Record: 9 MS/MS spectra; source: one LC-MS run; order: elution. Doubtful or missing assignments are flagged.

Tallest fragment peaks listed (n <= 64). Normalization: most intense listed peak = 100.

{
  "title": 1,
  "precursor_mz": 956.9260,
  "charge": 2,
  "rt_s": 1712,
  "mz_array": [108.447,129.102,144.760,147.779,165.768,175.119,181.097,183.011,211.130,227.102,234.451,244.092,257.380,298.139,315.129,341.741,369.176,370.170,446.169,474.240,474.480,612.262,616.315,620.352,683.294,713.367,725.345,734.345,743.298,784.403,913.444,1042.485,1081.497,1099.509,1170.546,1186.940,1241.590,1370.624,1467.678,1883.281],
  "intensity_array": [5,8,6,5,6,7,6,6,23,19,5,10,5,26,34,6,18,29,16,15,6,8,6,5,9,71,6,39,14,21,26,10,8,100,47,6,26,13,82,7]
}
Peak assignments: no assignments
Match: no confident match

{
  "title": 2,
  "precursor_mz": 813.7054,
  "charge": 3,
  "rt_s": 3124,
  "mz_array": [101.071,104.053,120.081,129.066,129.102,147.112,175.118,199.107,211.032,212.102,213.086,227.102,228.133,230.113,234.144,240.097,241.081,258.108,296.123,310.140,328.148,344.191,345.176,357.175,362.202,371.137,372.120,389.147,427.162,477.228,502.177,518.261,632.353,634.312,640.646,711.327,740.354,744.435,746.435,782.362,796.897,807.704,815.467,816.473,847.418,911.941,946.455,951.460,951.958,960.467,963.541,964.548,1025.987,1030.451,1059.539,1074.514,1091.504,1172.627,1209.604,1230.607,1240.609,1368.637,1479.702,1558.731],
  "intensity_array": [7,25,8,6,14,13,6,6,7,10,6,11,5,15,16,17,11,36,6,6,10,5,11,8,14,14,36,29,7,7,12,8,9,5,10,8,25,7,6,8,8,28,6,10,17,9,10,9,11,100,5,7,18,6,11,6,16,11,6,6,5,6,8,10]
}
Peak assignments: [(147.112, "y1 +K"), (234.144, "y2 +S"), (362.202, "y3 +Q"), (477.228, "y4 +D"), (711.327, "y6 +SF"), (782.362, "y7 +A"), (634.312, "y11²⁺"), (1479.702, "y13 +PD"), (740.354, "y13²⁺"), (796.897, "y14²⁺ +L"), (847.418, "y15²⁺ +T"), (911.941, "y16²⁺ +E"), (960.467, "y17²⁺ +P"), (1025.987, "y18²⁺ +M"), (1091.504, "y19²⁺ +M"), (258.108, "b2 +QE"), (389.147, "b3 +M"), (129.102, "y1-H2O"), (344.191, "y3-H2O"), (345.176, "y3-NH3"), (951.460, "y17-H2O²⁺"), (951.958, "y17-NH3²⁺"), (240.097, "b2-H2O"), (241.081, "b2-NH3"), (371.137, "b3-H2O"), (372.120, "b3-NH3"), (502.177, "b4-H2O"), (1030.451, "b18-H2O²⁺"), (101.071, "a1"), (230.113, "a2"), (807.704, "precursor-H2O³⁺"), (199.107, "int(PE-CO)"), (213.086, "int(PD)"), (227.102, "int(PE)"), (310.140, "int(PET-H2O)"), (328.148, "int(PET)"), (104.053, "imm(M)"), (120.081, "imm(F)")]
Match: QEMMPETLPDRSE[Methyl]VASFDQSK
ID confidence: 0.40
Competing matches: QEMMPETLPDR[Methyl]SEVASFDQSK (0.35); QEMMPETLPD[Methyl]RSEVASFDQSK (0.10)
The doubt is over which residue is modified.

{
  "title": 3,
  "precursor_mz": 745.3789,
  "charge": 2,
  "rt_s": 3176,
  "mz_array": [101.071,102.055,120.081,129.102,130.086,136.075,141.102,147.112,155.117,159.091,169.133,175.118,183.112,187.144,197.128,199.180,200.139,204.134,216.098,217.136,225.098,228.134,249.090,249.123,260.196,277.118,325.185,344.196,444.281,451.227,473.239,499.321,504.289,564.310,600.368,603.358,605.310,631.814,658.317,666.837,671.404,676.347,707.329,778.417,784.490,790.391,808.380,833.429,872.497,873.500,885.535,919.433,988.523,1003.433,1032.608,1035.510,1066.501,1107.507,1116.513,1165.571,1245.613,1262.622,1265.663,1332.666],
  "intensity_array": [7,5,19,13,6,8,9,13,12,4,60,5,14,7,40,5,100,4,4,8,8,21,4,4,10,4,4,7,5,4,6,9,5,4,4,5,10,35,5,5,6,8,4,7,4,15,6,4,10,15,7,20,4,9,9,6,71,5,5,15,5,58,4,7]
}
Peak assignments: no assignments
Match: no confident match

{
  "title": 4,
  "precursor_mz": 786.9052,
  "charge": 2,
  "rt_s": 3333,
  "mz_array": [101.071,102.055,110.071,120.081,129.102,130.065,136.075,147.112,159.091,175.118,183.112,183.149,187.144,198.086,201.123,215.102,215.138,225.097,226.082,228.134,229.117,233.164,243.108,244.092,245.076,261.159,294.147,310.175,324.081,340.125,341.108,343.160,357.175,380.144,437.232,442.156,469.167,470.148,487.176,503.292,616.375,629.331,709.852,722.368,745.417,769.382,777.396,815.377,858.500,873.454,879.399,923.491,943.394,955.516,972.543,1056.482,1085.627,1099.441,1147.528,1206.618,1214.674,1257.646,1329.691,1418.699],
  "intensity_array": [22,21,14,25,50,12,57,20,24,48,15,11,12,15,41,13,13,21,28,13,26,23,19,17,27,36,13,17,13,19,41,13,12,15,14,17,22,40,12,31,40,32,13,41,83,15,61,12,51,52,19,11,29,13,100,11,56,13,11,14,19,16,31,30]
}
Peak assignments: [(175.118, "y1 +R"), (503.292, "y4 +NTL"), (616.375, "y5 +I"), (745.417, "y6 +E"), (858.500, "y7 +I"), (972.543, "y8 +N"), (1085.627, "y9 +L"), (1214.674, "y10 +E"), (1329.691, "y11 +D"), (722.368, "y12²⁺ +N"), (243.108, "b2 +QN"), (487.176, "b4 +DE"), (955.516, "y8-NH3"), (225.097, "b2-H2O"), (226.082, "b2-NH3"), (340.125, "b3-H2O"), (341.108, "b3-NH3"), (469.167, "b4-H2O"), (470.148, "b4-NH3"), (101.071, "a1"), (777.396, "precursor-H2O²⁺"), (187.144, "int(TL-CO)"), (215.138, "int(TL)"), (228.134, "int(LN)"), (245.076, "int(DE)"), (357.175, "int(ELN)"), (102.055, "imm(E)")]
Match: QNDELNIEINTLR selected as M+1
ID confidence: 0.99
Competing matches: none
PTMs: none
Chemical formula: C65H110N20O25
Monoisotopic mass: 1570.7951 Da

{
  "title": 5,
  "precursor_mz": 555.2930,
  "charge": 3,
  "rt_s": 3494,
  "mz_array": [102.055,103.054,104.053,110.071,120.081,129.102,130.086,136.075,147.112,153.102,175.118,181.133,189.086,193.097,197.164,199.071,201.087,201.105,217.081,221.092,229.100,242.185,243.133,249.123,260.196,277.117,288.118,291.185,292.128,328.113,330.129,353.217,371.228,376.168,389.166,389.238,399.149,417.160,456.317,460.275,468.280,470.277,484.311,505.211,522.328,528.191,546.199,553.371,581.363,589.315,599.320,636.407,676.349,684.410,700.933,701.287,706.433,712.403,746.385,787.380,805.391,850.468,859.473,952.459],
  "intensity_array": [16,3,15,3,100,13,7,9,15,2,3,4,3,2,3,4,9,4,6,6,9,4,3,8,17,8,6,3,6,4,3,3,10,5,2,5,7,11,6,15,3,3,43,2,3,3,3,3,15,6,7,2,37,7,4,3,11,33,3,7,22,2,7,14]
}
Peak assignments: [(147.112, "y1 +K"), (260.196, "y2 +I"), (389.238, "y3 +E"), (460.275, "y4 +A"), (589.315, "y5 +Q[Deamidated]"), (676.349, "y6 +S"), (805.391, "y7 +E"), (952.459, "y8 +F"), (242.185, "b2 +KL"), (371.228, "b3 +E"), (484.311, "b4 +I"), (581.363, "b5 +P"), (291.185, "b5²⁺"), (712.403, "b6 +M"), (859.473, "b7 +F"), (129.102, "y1-H2O"), (130.086, "y1-NH3"), (787.380, "y7-H2O"), (353.217, "b3-H2O"), (456.317, "a4"), (553.371, "a5"), (684.410, "a6"), (189.086, "int(ES-CO)"), (199.071, "int(ES-H2O)"), (201.087, "int(Q[Deamidated]A)"), (201.105, "int(PM-CO)"), (217.081, "int(ES)"), (229.100, "int(PM)"), (243.133, "int(LE)"), (249.123, "int(FE-CO)"), (277.117, "int(FE)"), (288.118, "int(SQ[Deamidated]A)"), (330.129, "int(Q[Deamidated]AE)"), (376.168, "int(PMF)"), (417.160, "int(ESQ[Deamidated]A)"), (505.211, "int(PMFE)"), (102.055, "imm(E)"), (104.053, "imm(M)"), (120.081, "imm(F)")]
Match: KLEIPMFESQ[Deamidated]AEIK
ID confidence: 0.99
Competing matches: none
PTMs: deamidation on Q10
Chemical formula: C75H122N16O24S
Monoisotopic mass: 1662.8539 Da

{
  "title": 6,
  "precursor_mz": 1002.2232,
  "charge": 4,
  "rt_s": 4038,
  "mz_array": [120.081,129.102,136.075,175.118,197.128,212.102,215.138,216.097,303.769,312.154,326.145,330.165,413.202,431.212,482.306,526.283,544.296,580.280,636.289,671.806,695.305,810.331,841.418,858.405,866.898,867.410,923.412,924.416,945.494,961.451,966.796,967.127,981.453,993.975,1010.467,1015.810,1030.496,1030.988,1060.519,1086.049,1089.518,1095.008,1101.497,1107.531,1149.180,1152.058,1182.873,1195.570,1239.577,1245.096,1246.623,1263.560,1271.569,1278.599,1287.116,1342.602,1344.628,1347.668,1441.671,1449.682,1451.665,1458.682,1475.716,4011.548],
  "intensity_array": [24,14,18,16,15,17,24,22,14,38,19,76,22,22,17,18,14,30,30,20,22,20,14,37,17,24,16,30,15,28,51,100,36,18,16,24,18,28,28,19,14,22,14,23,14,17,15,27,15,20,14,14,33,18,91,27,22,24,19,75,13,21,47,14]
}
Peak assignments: [(175.118, "y1 +R"), (580.280, "y5"), (695.305, "y6 +D"), (810.331, "y7 +D"), (923.412, "y8 +I"), (1271.569, "y11 +PHN"), (636.289, "y11²⁺"), (1342.602, "y12 +A"), (671.806, "y12²⁺"), (866.898, "y15²⁺ +KFD"), (924.416, "y16²⁺ +D"), (1030.496, "y18²⁺ +VL"), (1095.008, "y19²⁺ +E"), (1287.116, "y23²⁺"), (858.405, "y23³⁺"), (1449.682, "y26²⁺ +PNN"), (966.796, "y26³⁺"), (1015.810, "y27³⁺ +F"), (215.138, "b2 +IT"), (330.165, "b3 +D"), (544.296, "b5 +LT"), (1107.531, "b10"), (1278.599, "y23-NH3²⁺"), (197.128, "b2-H2O"), (312.154, "b3-H2O"), (526.283, "b5-H2O"), (1089.518, "b10-H2O"), (1475.716, "b27-H2O²⁺"), (212.102, "int(PN)"), (216.097, "int(NT)"), (326.145, "int(PNN)"), (431.212, "int(TDLT)"), (120.081, "imm(F)"), (136.075, "imm(Y)"), (967.127, "y26³⁺ M+1")]
Match: ITDLTSNTNFPNNPSSIEVLDKFDAPHNIDDNYGAR selected as M+1
ID confidence: 0.35
Competing matches: ITDLTSNTNFPNN[Deamidated]PSSIEVLDKFDAPHNIDDNYGAR (0.30); ITDLTSNTN[Deamidated]FPNNPSSIEVLDKFDAPHNIDDNYGAR (0.10); ITDLTSN[Deamidated]TNFPNNPSSIEVLDKFDAPHNIDDNYGAR (0.10)
A deamidated peptide is hard to tell from a heavier isotope of the unmodified one.

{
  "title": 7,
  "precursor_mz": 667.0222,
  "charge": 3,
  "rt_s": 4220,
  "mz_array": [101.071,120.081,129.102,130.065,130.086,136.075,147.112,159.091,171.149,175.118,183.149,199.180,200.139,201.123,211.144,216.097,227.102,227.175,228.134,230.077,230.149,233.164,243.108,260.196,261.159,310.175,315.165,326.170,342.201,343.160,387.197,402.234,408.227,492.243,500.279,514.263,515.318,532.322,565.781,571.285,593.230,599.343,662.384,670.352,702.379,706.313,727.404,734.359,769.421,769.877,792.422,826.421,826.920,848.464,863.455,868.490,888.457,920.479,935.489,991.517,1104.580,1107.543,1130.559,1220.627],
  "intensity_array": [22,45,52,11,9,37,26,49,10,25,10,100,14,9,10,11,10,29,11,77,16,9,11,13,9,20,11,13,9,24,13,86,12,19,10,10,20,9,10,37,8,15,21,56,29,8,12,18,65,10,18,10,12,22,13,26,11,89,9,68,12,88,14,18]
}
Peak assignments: [(147.112, "y1 +K"), (310.175, "y2 +Y"), (514.263, "y4 +GF"), (571.285, "y5 +G"), (670.352, "y6 +V"), (769.421, "y7 +V"), (868.490, "y8 +V"), (230.149, "b2 +TK"), (492.243, "b4 +FD"), (702.379, "b6 +PL"), (888.457, "b7 +W"), (1130.559, "b9 +NQ"), (565.781, "b9²⁺"), (129.102, "y1-H2O"), (130.086, "y1-NH3"), (326.170, "int(DPL)"), (101.071, "imm(Q)"), (120.081, "imm(F)"), (136.075, "imm(Y)"), (159.091, "imm(W)")]
Match: TKFDPLWNQVVVGGFYK selected as M+1
ID confidence: 0.99
Competing matches: none
PTMs: none
Chemical formula: C97H140N22O24
Monoisotopic mass: 1997.0411 Da

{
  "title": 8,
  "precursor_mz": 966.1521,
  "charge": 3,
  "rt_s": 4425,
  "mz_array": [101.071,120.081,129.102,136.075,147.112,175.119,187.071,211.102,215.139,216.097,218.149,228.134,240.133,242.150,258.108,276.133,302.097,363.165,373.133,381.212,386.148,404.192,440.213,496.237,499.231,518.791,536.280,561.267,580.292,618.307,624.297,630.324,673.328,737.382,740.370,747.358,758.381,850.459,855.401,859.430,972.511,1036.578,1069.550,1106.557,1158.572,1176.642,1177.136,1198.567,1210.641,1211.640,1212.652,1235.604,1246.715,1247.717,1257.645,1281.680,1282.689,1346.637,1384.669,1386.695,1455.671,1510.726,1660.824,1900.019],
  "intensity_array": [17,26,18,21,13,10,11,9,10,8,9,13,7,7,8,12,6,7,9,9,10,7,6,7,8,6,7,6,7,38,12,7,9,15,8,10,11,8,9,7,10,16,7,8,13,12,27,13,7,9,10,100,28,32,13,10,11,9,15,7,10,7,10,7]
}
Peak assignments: [(147.112, "y1 +K"), (218.149, "y2 +A"), (381.212, "y3 +Y"), (496.237, "y4 +D"), (624.297, "y5 +Q"), (737.382, "y6 +L"), (850.459, "y7 +L"), (1235.604, "y10 +PC[Carbamidomethyl]Q"), (618.307, "y10²⁺"), (1510.726, "y12 +FQ"), (630.324, "b5"), (758.381, "b6 +Q"), (859.430, "b7 +T"), (972.511, "b8 +I"), (1158.572, "b10 +GE"), (1257.645, "b11 +V"), (1660.824, "b14 +QFQ"), (129.102, "y1-H2O"), (561.267, "y9-NH3²⁺"), (1346.637, "y11-NH3"), (673.328, "y11-H2O²⁺"), (747.358, "y12-NH3²⁺"), (740.370, "b6-H2O"), (187.071, "int(GE)"), (215.139, "int(TI)"), (228.134, "int(VQ)"), (242.150, "int(LQ)"), (276.133, "int(QF)"), (386.148, "int(QPC[Carbamidomethyl])"), (404.192, "int(QFQ)"), (499.231, "int(PC[Carbamidomethyl]QL)"), (101.071, "imm(Q)"), (120.081, "imm(F)"), (136.075, "imm(Y)")]
Match: MKELQQTIGEVQFQPC[Carbamidomethyl]QLLQDYAK selected as M+1
ID confidence: 0.98
Competing matches: none
PTMs: carbamidomethylation on C16
Chemical formula: C127H203N33O40S2
Monoisotopic mass: 2894.4307 Da

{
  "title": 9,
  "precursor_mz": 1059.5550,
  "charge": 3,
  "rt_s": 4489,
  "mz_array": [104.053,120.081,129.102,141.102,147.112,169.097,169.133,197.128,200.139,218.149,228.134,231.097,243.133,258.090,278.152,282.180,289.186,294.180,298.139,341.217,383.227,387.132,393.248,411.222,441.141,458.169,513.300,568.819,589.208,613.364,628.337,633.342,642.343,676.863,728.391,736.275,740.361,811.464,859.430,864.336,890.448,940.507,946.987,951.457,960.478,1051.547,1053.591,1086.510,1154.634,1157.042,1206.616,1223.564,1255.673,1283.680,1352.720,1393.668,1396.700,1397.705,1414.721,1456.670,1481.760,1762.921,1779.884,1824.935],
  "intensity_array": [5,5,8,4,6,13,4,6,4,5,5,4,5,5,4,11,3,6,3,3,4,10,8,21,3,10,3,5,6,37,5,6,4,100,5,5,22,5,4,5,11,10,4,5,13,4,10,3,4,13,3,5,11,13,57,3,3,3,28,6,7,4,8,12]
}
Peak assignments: [(147.112, "y1 +K"), (218.149, "y2 +A"), (289.186, "y3 +A"), (613.364, "y6 +PNL"), (728.391, "y7 +D"), (859.430, "y8 +M"), (513.300, "b5"), (811.464, "b8 +ANL"), (940.507, "b9 +E"), (1053.591, "b10 +I"), (129.102, "y1-H2O"), (200.139, "y2-H2O"), (104.053, "imm(M)")]
Match: KLVGDANLEIIEMPALEPPAVN[Deamidated]MDPNLAAK selected as M+2
ID confidence: 0.70
Competing matches: KLVGDANLEIIEMPALEPPAVNMDPNLAAK selected as M+3 (0.20)
A deamidated peptide is hard to tell from a heavier isotope of the unmodified one.

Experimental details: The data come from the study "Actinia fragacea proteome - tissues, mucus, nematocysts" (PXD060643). The biological material was derived from Actinia fragacea. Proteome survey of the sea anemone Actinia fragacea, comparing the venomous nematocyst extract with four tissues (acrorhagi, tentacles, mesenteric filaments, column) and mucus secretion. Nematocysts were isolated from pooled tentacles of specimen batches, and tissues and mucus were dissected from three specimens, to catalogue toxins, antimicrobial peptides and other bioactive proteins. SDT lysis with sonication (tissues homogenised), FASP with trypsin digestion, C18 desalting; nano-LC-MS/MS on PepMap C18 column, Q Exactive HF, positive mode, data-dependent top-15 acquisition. Enzyme: trypsin. Data were collected on Q Exactive HF.